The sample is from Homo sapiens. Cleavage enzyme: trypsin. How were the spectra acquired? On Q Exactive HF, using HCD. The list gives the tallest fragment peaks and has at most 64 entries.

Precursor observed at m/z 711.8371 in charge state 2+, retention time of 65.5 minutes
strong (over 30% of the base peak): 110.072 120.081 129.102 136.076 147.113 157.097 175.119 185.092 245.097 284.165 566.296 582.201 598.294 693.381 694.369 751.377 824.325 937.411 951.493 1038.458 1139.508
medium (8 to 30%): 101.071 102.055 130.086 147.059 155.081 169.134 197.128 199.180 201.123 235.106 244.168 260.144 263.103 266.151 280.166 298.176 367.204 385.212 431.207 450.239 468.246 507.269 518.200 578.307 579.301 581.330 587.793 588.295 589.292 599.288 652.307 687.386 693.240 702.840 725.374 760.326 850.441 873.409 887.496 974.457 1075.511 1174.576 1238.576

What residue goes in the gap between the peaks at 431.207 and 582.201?
The residue matching the gap of 150.994 is cysteine (C) with trioxidation, residue mass 150.994.

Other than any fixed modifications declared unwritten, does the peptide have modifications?
Yes, it has trioxidation on C9 and oxidation on M10.

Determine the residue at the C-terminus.
K (lysine).

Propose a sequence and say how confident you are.
SPVTTLLEC(+47.98)M(+15.99)HK
Estimated confidence: fairly confident
Competing matches: nothing close

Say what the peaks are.
| m/z | ion |
|---|---|
| 147.113 | y(1) |
| 431.207 | y(3) |
| 582.201 | y(4) |
| 824.325 | y(6) |
| 937.411 | y(7) |
| 1038.458 | y(8) |
| 1238.576 | y(10) |
| 185.092 | b(2) |
| 385.212 | b(4) |
| 129.102 | y(1)-H2O |
| 130.086 | y(1)-NH3 |
| 518.200 | y(4)-CH4SO |
| 693.240 | y(5)-H2O |
| 760.326 | y(6)-CH4SO |
| 873.409 | y(7)-CH4SO |
| 1075.511 | y(9)-CH4SO |
| 1174.576 | y(10)-CH4SO |
| 266.151 | b(3)-H2O |
| 468.246 | b(5)-H2O |
| 581.330 | b(6)-H2O |
| 974.457 | b(9)-H2O |
| 157.097 | a(2) |
| 280.166 | internal PVT-H2O |
| 298.176 | internal PVT |
| 102.055 | E immonium |
| 110.072 | H immonium |

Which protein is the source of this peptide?
Double-stranded RNA-specific adenosine deaminase (ADAR, P55265), residues 614 to 625.